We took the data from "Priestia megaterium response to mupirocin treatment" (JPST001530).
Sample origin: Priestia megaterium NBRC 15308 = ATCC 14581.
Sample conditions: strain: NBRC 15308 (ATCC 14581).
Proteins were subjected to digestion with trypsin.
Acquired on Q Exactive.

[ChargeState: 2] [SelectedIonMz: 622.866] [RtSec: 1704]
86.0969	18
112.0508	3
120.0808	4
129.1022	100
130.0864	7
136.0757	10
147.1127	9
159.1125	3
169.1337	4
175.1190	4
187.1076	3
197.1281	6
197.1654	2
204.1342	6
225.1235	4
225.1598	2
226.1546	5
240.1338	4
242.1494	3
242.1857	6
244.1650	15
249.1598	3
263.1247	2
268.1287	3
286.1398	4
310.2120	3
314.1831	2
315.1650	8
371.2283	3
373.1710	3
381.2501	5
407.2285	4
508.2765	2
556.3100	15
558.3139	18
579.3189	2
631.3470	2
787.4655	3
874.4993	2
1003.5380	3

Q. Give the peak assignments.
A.
y1+	147.1127
y2+	244.1650
y3+	407.2285
y7+	787.4655
y8+	874.4993
y9+	1003.5380
b2+	242.1857
b3+	371.2283
y1-H2O+	129.1022
y1-NH3+	130.0864
y2-H2O+	226.1546
b2-NH3+	225.1598
int PVI	310.2120
int PVIA	381.2501
immonium L/I	86.0969
immonium Y	136.0757

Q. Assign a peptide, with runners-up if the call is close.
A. LKESPVIAYPK [0.99]

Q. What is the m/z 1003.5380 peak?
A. m/z 1003.5380 is y9+: the last 9 residues (ESPVIAYPK), charge 1+.

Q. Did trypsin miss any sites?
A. 1; cleavage was missed after K2.